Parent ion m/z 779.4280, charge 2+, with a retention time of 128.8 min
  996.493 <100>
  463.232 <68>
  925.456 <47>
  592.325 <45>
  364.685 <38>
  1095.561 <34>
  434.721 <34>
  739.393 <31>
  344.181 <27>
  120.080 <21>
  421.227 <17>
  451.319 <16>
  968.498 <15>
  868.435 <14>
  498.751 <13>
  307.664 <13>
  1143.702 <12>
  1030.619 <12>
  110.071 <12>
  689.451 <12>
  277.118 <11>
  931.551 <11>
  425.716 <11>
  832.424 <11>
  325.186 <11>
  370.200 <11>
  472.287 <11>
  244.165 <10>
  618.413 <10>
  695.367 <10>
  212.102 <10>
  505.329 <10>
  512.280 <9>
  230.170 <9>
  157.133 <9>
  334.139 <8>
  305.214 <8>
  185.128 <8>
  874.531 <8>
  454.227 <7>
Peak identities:
120.080,immonium F
305.214,whole tag
334.139,internal-FEG
592.325,b(3)
739.393,b(4)
868.435,b(5)
925.456,b(6)
968.498,a(7)
996.493,b(7)
1095.561,b(8)
Proposed sequence: (tmtpro)-GTEFEGAVIALF - high
Mods: a TMTpro tag on the N-terminus
Monoisotopic mass: 1556.8411 Da
Taxon: Mus musculus
Neutral mass: 1556.841 Da
Peptide ends: one end was not made by the enzyme
Order taken from the database: G1-E3, I9-F12

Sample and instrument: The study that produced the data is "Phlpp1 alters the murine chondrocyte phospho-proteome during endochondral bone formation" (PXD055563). This one is from Mus musculus. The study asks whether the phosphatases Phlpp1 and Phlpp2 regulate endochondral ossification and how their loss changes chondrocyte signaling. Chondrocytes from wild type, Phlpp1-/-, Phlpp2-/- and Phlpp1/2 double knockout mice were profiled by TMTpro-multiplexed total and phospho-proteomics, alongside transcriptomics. Sample details: material: chondrocytes; extract: total protein (unenriched); fraction: 03. Digestion protease: trypsin. Instrument | Orbitrap Fusion Lumos.